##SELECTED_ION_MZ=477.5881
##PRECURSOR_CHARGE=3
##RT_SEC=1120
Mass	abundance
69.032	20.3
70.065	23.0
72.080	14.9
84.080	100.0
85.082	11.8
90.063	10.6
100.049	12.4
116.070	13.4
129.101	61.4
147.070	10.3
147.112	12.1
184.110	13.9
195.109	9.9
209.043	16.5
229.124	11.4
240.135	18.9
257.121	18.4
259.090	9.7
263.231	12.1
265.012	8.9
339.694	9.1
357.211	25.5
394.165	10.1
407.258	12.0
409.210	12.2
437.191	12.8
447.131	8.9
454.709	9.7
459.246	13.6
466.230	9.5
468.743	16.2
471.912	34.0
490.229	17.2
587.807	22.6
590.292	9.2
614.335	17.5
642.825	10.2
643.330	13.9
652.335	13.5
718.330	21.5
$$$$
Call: KEEVKVEVEEGR
How sure: 0.90
Runners-up: n/a
Modifications: none
Share of listed intensity explained: 39%
Backbone bonds with an ion: 3 of 11
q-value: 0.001
Order taken from the database: K1-K5, E7-V8, E9-R12
Fragment matches: 84.080 imm K-NH3, 471.912 precursor-NH3³⁺, 357.211 b6²⁺, 718.330 y6, 240.135 b2-H2O, 490.229 y4, 72.080 imm V, 643.330 y11-H2O²⁺+i, 409.210 y7²⁺, 85.082 imm K-NH3+i, 642.825 y11-H2O²⁺

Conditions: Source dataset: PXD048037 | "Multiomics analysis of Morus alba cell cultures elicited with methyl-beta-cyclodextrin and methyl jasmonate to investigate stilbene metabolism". Source species: Morus alba. Sample conditions: material: suspension culture cells; extract: total protein, phenol extraction, tryptic digest. Proteins were proteolysed with trypsin. The measurements used 6550 iFunnel Q-TOF LC/MS as the mass spectrometer and CID for fragmentation.